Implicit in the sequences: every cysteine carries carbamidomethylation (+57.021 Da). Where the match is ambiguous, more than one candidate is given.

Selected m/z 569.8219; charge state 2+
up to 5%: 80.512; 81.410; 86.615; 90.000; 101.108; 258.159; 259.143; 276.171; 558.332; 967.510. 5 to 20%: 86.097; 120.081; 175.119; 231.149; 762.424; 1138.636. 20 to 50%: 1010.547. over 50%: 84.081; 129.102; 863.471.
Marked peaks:
  84.081 immonium K-17
  101.108 a1
  120.081 immonium F
  175.119 y1
  258.159 b2-18
  259.143 b2-17
  276.171 b2
  558.332 y5
  762.424 y7
  863.471 y8
  1010.547 y9
  1138.636 parent
Assignment: KFTGFANVVR
Estimated confidence: high, 99%
Molecular formula: C53H83N15O13
Theoretical neutral mass: 1137.6295 Da
Mass error: -0.2 ppm
Cleavages seen: 5 of 9
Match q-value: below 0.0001
Protein: Nickel pincer cofactor biosynthesis protein LarC (NVIE_013770, A0A060HR12)
Order not shown by the fragments: G4-F5, A6-V9

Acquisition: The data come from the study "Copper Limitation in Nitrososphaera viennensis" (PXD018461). Taxon: Nitrososphaera viennensis EN76. Sample conditions: strain: EN76; material: cells; treatment: copper limitation (TETA chelator); time: 13 days; extract: TRIzol protein extract. Protease used: trypsin. Recorded on Q Exactive Plus. Multiply charged fragments may be listed at their singly charged m/z, since the data were charge-deconvoluted.